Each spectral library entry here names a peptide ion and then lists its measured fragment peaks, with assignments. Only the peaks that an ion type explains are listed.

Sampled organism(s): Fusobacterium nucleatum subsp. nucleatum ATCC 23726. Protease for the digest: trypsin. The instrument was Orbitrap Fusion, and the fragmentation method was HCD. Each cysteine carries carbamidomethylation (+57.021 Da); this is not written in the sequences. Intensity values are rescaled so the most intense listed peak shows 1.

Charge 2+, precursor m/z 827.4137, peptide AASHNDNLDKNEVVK
[
143.080   0.21 [b2]
147.112   0.68 [y1]
225.099   0.32 [internal SH]
228.170   0.24 [y2-H2O]
244.094   0.29 [internal NE]
246.182   1.00 [y2]
343.162   0.46 [internal DNL]
345.252   0.24 [y3]
481.216   0.40 [b5]
588.337   0.28 [y5]
596.244   0.48 [b6]
655.286   0.66 [b12 2+]
704.828   0.64 [b13 2+]
710.293   0.33 [b7]
712.849   0.39 [y12 2+]
716.434   0.54 [y6]
756.383   0.39 [y13 2+]
818.910   0.43 [p-NH3 2+]
823.375   0.60 [b8]
831.470   0.37 [y7]
938.395   0.79 [b9]
1058.579   0.25 [y9]
1173.597   0.47 [y10]
1287.654   0.74 [y11]
]
Probability: 0.99

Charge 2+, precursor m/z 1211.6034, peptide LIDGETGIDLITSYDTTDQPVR
[
175.119   0.19 [y1]
187.071   0.06 [internal GE]
197.129   0.05 [internal PV]
199.181   0.28 [a2]
227.177   0.13 [b2]
229.116   0.04 [internal ID]
272.163   0.08 [internal TGI]
286.141   0.11 [internal IDG]
302.099   0.24 [internal DGE]
342.203   0.12 [b3]
354.213   0.11 [y3-NH3]
371.242   0.32 [y3]
387.190   0.18 [internal TGID]
399.222   0.07 [b4]
403.148   0.12 [internal DGET]
415.184   0.15 [internal IDGE]
481.290   0.17 [y4-H2O]
482.276   0.25 [y4-NH3]
499.302   0.86 [y4]
596.310   0.05 [y5-H2O]
611.300   0.06 [b6-H2O]
614.326   0.08 [y5]
668.336   0.10 [b7-H2O]
686.342   0.18 [b7]
715.376   0.08 [y6]
799.420   0.05 [b8]
816.422   0.46 [y7]
896.447   0.07 [b9-H2O]
914.445   0.21 [b9]
931.453   0.22 [y8]
1027.524   0.06 [b10]
1094.514   0.22 [y9]
1181.551   0.37 [y10]
1264.596   0.08 [y11-H2O]
1265.560   0.07 [y11-NH3]
1282.594   1.00 [y11]
1395.684   0.42 [y12]
1508.736   0.23 [y13]
1623.779   0.44 [y14]
1736.841   0.09 [y15]
1793.885   0.12 [y16]
]
Probability: 0.99

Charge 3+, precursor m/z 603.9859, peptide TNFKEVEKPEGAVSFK
[
147.112   0.53 [y1]
171.112   0.06 [internal AV]
188.103   0.08 [a2]
199.070   0.06 [b2-NH3]
199.107   0.10 [internal PE-CO]
201.124   0.07 [internal EV-CO]
216.098   0.63 [b2]
227.103   0.11 [internal PE]
229.119   0.07 [internal EV]
276.170   0.20 [y2-H2O]
294.183   0.15 [y2]
355.162   0.16 [internal PEGA]
363.169   0.15 [b3]
381.214   0.26 [y3]
417.723   0.54 [y8 2+]
454.230   0.14 [internal PEGAV]
462.264   0.09 [y4-H2O]
473.248   0.06 [b4-H2O]
474.241   0.09 [b4-NH3]
480.281   0.08 [y4]
481.769   0.06 [y9 2+]
532.284   0.07 [y14 3+]
541.260   0.06 [internal PEGAVS]
570.303   0.12 [y15 3+]
595.824   0.10 [y11 2+]
598.307   0.10 [p-NH3 3+]
602.300   0.09 [b5-H2O]
608.342   0.34 [y6]
620.312   0.20 [b5]
621.306   0.09 [b11-H2O 2+]
630.327   0.06 [b11 2+]
651.344   0.10 [y12-H2O 2+]
660.342   0.24 [y12 2+]
706.351   0.06 [b13-H2O 2+]
719.371   0.21 [b6]
724.390   0.23 [y13 2+]
737.386   0.31 [y7]
789.423   0.08 [y14-NH3 2+]
797.922   0.20 [y14 2+]
816.415   0.10 [y8-H2O]
831.399   0.08 [b7-NH3]
834.438   1.00 [y8]
848.421   0.12 [b7]
962.524   0.15 [y9]
1091.567   0.12 [y10]
]
Probability: 0.99